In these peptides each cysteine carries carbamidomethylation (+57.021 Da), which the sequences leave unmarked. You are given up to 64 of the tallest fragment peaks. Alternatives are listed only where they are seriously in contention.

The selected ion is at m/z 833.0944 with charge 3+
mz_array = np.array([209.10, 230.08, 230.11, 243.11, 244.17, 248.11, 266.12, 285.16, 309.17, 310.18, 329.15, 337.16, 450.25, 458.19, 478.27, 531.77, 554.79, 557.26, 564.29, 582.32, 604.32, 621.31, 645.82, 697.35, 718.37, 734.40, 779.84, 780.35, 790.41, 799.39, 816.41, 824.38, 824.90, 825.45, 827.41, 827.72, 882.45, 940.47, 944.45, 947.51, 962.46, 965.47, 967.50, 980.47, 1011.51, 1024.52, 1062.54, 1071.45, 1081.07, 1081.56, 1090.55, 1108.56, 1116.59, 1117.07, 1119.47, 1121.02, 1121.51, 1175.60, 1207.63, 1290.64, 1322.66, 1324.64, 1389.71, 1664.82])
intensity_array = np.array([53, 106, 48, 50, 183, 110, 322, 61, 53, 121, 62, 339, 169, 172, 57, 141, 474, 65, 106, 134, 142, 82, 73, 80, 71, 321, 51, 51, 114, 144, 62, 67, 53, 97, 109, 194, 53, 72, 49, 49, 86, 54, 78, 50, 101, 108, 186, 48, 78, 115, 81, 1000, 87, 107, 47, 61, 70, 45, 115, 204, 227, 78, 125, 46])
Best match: GAHAINGLVNDIDVPADKDSGKYK
Confidence: confident, 99%
Modified residues: none; Monoisotopic mass: 2496.2609 Da; Error: +0.2 ppm; Share of listed intensity explained: 78%; Backbone bonds with an ion: 19 of 23; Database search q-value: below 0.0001; Protein match: Geranylgeranyl diphosphate reductase, chloroplastic (GGR, D7FRX5); Observed mass: 2496.261 Da
Annotated peaks:
  209.10 internal AH
  230.08 internal ND
  248.11 b3-H2O
  266.12 b3
  285.16 internal ING
  309.17 a4
  310.18 y2
  329.15 internal VND
  337.16 b4
  450.25 b5
  458.19 internal NDID
  478.27 y4-NH3
  531.77 b11^2+
  554.79 y10^2+
  564.29 b6
  582.32 y5
  604.32 y11^2+
  621.31 b7
  645.82 b13^2+
  697.35 y6
  718.37 y13^2+
  734.40 b8
  790.41 y22^3+
  825.45 y7
  882.45 y16^2+
  940.47 y8
  947.51 b10
  967.50 y18^2+
  1011.51 y9
  1024.52 y19^2+
  1062.54 b11
  1081.07 y20^2+
  1081.56 y20^2+ M+1
  1090.55 y10-H2O
  1108.56 y10
  1116.59 y21^2+
  1175.60 b12
  1207.63 y11
  1290.64 b13
  1322.66 y12
  1389.71 b14
  1664.82 y15

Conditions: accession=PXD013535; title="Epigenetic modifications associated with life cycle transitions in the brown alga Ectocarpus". The sample originates from Ectocarpus siliculosus. Recorded for this sample: strain: Ec32; material: histones from isolated nuclei; extract: acid-extracted histones, SDS-PAGE gel band, protease digest. Proteins were cut into peptides with trypsin. For these measurements the instrument was Q Exactive HF-X and fragmentation was done by HCD.